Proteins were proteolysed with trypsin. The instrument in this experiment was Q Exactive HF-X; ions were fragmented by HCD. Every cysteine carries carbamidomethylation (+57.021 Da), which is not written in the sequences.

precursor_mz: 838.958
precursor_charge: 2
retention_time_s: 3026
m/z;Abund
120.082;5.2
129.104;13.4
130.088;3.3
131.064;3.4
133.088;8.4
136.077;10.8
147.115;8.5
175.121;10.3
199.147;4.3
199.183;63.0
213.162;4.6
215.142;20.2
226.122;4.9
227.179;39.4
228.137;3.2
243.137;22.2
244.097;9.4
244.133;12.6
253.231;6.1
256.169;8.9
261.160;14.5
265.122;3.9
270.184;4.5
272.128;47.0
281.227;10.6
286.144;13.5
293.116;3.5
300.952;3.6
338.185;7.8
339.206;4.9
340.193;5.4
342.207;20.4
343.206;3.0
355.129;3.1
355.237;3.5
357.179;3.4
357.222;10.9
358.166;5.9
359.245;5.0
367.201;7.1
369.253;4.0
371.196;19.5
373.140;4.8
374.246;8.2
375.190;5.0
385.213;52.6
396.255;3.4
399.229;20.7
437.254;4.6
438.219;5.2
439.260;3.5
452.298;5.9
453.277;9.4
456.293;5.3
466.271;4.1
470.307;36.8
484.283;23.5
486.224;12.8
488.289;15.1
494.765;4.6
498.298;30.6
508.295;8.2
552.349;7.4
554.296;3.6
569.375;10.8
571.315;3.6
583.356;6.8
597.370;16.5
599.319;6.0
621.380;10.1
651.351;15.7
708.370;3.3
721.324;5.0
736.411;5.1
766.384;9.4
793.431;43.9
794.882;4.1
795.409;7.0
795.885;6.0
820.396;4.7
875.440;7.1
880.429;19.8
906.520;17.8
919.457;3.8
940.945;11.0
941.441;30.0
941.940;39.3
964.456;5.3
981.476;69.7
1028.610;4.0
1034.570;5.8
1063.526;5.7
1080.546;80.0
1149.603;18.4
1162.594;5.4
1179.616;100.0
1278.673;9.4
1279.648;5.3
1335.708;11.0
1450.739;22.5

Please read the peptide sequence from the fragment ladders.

At charge 2+, a precursor m/z of 838.958 gives a neutral mass of 1675.901 Da.

y series, read from the C-terminus, beginning at water plus a proton (19.018):
y1 147.115: +128.097 = K
y2 261.160: +114.045 = N
y3 374.246: +113.086 = L/I
y4 488.289: +114.043 = N
y5 651.351: +163.062 = Y
y6 766.384: +115.033 = D
y7 880.429: +114.045 = N
y8 981.476: +101.047 = T
y9 1080.546: +99.070 = V
y10 1179.616: +99.070 = V
y ion 1335.708: +156.092 = maybe R, or G + V; order not shown
y ion 1450.739: +115.031 = D
Beyond the last y ion, up to the whole peptide (MH+): 226.17 = tentatively L/I + L/I

b-ion series, N-terminus onward, starting at 1.007 (a proton):
b2 227.179: +226.172 = tentatively L/I + L/I
b3 342.207: +115.028 = D
b4 399.229: +57.022 = G
b5 498.298: +99.069 = V
b6 597.370: +99.072 = V

What the steps support is [226.172]DGVVVTNDYNLNK; they leave the rest open. Each L may be isoleucine.

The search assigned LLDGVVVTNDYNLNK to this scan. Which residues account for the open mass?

LL accounts for the 226.172 gap (calc. 226.168).
Peptide mass: 1675.878 Da (calculated).

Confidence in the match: very high
Marked peaks:
- 147.115: y1
- 261.160: y2
- 374.246: y3
- 488.289: y4
- 651.351: y5
- 766.384: y6
- 880.429: y7
- 981.476: y8
- 1080.546: y9
- 1179.616: y10
- 1335.708: y12
- 1450.739: y13
- 227.179: b2
- 342.207: b3
- 399.229: b4
- 498.298: b5
- 597.370: b6
- 129.104: y1-H2O
- 130.088: y1-NH3
- 244.133: y2-NH3
- 357.222: y3-NH3
- 964.456: y8-NH3
- 1063.526: y9-NH3
- 1162.594: y10-NH3
- 199.183: a2
- 470.307: a5
- 569.375: a6
- 199.147: int(VV)
- 228.137: int(NL)
- 256.169: int(GVV)
- 272.128: int(DGV)
- 286.144: int(LDG)
- 355.237: int(GVVV)
- 371.196: int(DGVV)
- 385.213: int(LDGV)
- 136.077: imm(Y)